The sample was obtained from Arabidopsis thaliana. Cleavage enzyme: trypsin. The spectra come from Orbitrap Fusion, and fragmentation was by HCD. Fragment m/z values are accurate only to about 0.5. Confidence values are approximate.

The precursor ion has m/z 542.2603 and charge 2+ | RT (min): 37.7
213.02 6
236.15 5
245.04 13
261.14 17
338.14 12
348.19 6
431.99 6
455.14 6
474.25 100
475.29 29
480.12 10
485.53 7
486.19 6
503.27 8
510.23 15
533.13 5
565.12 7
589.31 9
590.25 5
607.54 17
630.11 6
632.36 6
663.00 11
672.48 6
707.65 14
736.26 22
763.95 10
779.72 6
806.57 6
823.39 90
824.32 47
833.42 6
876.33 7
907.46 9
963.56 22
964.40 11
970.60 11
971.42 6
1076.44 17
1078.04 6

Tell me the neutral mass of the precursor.
It is 1082.506 Da, since (m/z − 1.00728) × 2 gives that value.

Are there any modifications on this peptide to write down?
Reportable modification: yes; oxidation on M2.

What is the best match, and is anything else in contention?
LM[Oxidation]SFDPTTR [almost certain]

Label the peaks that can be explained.
b2+ (261.14), b3+ (348.19), y4+ (474.25), y4+ 13C (475.29), y5+ (589.31), y6+ (736.26), y7+ (823.39), y7+ 13C (824.32), y8+ (970.60), y8+ 13C (971.42)

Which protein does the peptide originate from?
Protein STRICTOSIDINE SYNTHASE-LIKE 5 (SSL5, Q9CAZ7), residues 198 to 206 (not unique: other genes encoding it, 1).